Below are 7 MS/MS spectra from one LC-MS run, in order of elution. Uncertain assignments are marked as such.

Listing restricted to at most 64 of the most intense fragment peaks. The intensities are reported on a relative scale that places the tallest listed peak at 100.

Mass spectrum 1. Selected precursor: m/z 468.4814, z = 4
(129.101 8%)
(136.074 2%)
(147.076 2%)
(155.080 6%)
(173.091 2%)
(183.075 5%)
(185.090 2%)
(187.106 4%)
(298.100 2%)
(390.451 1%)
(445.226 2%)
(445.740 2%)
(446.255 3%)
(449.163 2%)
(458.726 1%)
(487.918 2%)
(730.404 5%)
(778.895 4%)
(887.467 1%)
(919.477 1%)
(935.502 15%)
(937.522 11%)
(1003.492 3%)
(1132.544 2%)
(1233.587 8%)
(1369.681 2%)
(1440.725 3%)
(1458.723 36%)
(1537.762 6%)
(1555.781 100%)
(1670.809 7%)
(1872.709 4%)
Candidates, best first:
- EADPPKTESADSEKKAPA - 90%
Calculated monoisotopic mass: 1869.8956 Da
Mass error: +0.5 ppm
Share of listed intensity explained: 71%
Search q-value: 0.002
Explained peaks:
- y15, 1555.781
- y14, 1458.723
- y12, 1233.587
- y16, 1670.809
- y15-18, 1537.762
- y7, 730.404
- b2-18, 183.075
- y2, 187.106
- y10, 1003.492
- y14-18, 1440.725
- b3-18, 298.100
- y11, 1132.544
- a2, 173.091

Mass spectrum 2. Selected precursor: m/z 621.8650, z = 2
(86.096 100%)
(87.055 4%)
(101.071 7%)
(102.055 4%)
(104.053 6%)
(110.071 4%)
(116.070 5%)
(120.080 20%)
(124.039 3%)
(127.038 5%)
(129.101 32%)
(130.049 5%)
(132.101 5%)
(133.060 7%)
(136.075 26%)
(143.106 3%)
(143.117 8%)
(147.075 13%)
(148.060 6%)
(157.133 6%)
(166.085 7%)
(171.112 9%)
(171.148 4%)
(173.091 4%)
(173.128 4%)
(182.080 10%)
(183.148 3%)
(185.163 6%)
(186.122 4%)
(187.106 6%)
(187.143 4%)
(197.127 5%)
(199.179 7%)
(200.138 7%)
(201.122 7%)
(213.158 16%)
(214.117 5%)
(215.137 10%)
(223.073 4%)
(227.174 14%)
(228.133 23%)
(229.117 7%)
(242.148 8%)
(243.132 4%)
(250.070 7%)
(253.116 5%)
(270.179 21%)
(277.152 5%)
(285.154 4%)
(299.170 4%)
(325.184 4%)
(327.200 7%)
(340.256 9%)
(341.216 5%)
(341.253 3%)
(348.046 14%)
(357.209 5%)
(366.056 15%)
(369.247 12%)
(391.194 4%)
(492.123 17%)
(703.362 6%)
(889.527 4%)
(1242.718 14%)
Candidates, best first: no confident match

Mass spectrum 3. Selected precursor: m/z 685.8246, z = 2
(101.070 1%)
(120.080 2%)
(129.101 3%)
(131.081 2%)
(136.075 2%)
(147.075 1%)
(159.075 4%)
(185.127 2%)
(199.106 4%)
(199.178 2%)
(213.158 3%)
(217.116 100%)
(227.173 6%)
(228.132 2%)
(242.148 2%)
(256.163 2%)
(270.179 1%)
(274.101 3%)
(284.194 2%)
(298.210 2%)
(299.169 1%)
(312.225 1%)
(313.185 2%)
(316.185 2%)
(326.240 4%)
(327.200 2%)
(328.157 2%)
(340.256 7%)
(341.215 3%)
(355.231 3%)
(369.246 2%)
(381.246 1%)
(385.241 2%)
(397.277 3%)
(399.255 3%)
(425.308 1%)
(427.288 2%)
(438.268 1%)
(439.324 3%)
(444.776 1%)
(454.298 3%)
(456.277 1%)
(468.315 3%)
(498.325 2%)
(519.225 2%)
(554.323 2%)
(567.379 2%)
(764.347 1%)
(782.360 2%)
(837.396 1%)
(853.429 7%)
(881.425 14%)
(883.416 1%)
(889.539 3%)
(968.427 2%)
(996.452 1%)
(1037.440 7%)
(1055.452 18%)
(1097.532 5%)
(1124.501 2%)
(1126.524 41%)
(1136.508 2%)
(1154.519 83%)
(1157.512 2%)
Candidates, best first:
- SADPYRFMSVPT - 95%
Calculated monoisotopic mass: 1369.6336 Da
Mass error: +0.7 ppm
Share of listed intensity explained: 70%
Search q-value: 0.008
Explained peaks:
- y2, 217.116
- b10, 1154.519
- a10, 1126.524
- b9, 1055.452
- b9-18, 1037.440
- y9, 1097.532
- y2-18, 199.106
- b2, 159.075
- b3, 274.101
- imm(Y), 136.075
- a2, 131.081
- b10-18, 1136.508
- b8, 968.427
- imm(F), 120.080
- internal PYRFMS, 782.360
- y3, 316.185
- b9-18^2, 519.225

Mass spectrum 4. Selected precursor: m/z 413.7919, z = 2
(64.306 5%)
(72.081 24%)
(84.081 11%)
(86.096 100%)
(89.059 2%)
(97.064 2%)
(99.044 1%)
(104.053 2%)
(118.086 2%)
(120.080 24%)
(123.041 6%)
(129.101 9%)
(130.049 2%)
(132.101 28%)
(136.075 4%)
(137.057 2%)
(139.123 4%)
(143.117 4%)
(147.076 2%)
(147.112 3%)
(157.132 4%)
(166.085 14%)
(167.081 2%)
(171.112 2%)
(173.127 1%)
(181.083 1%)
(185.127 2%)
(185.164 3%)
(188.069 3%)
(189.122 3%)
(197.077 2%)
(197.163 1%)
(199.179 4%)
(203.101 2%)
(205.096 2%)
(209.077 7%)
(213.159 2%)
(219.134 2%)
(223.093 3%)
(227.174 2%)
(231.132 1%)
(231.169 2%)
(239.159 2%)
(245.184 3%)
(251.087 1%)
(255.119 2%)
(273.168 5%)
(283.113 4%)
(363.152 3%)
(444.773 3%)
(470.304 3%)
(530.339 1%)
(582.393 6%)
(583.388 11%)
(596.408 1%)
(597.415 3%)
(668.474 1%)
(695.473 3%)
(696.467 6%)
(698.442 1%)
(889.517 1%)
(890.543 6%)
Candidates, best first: no reliable match

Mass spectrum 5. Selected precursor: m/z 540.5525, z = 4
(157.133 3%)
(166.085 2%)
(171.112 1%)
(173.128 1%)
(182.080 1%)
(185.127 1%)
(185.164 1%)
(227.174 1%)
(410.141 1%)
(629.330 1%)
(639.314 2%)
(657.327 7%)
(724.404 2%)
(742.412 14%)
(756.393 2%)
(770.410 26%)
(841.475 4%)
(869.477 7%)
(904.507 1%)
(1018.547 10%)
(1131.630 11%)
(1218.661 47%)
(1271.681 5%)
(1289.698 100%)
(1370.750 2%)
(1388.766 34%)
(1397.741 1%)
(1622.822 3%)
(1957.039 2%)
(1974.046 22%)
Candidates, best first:
- ALNRDSLVASLNNAERLRF - 90%
Calculated monoisotopic mass: 2158.1607 Da
Mass error: +9.3 ppm
Share of listed intensity explained: 21%
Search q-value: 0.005
Explained peaks:
- b7, 770.410
- a7, 742.412
- b6, 657.327
- b8, 869.477
- a2, 157.133
- y1, 166.085
- y17-18, 1957.039
- b6-18, 639.314
- b2, 185.127
- a6, 629.330

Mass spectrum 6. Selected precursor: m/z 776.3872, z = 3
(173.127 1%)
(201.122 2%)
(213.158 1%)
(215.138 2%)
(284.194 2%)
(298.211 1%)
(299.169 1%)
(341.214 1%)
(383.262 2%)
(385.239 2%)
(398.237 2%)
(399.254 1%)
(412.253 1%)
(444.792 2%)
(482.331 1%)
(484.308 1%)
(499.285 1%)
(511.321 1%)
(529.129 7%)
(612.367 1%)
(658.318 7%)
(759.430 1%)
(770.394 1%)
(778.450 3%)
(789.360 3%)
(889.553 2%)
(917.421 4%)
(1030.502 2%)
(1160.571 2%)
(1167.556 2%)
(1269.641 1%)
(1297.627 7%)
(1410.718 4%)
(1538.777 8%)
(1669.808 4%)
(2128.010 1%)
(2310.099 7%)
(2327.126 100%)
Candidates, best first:
- SLENFWRNIHLQMPSGRGGQ - 90%
Calculated monoisotopic mass: 2326.1389 Da
Mass error: +0.4 ppm
Share of listed intensity explained: 76%
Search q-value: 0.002
Explained peaks:
- p, 2327.126
- b12, 1538.777
- y7, 658.318
- b10, 1297.627
- b13, 1669.808
- b11, 1410.718
- y9, 917.421
- y8, 789.360
- y10, 1030.502
- y11, 1167.556
- b2, 201.122
- b9, 1160.571
- a2, 173.127
- a10, 1269.641

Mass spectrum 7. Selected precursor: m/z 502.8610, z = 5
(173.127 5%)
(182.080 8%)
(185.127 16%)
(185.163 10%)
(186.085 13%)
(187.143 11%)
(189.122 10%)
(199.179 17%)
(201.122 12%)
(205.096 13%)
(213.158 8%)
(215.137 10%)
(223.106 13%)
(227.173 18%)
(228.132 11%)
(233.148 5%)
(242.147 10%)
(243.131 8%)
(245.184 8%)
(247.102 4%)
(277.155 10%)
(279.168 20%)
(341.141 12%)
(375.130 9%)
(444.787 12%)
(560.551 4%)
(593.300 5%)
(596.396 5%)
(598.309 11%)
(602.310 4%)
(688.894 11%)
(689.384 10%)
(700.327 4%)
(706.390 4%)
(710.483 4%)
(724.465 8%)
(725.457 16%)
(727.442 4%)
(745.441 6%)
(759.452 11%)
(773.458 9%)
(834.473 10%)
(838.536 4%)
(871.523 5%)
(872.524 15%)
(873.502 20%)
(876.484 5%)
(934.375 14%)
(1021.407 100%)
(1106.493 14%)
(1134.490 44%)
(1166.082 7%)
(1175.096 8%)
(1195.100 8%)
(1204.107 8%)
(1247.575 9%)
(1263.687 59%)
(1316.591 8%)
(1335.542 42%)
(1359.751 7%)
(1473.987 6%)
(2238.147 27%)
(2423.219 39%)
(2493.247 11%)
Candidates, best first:
- SGQLDHMHDLLSTLQKLKFANN - 90%
Calculated monoisotopic mass: 2509.2747 Da
Mass error: -2.4 ppm
Share of listed intensity explained: 54%
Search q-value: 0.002
Explained peaks:
- b9, 1021.407
- y11, 1263.687
- b10, 1134.490
- y21, 2423.219
- y19, 2238.147
- internal LL, 227.173
- internal LL-28, 199.179
- a10, 1106.493
- internal GQ, 186.085
- b9^3, 341.141
- internal LS, 201.122
- internal TL-28, 187.143
- y12^2, 688.894
- internal QL, 242.147
- internal TL, 215.137
- y7, 834.473
- b11, 1247.575
- y20-17^2, 1175.096
- b12-18, 1316.591
- y12-17, 1359.751
- y13^2, 745.441
- y5, 593.300
- internal LS-28, 173.127
- y6, 706.390
- y2, 247.102
- b16^3, 602.310

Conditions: Sample species: Caenorhabditis elegans. Frozen worm pellets homogenized in 90:9:1 methanol/water/acetic acid, sonicated, delipidated with hexane, size-exclusion filtered (>700 Da) and C18 desalted; peptidomics on a Q Exactive. Peptides analyzed as is, no protease digest. Acquisition was done on Q Exactive.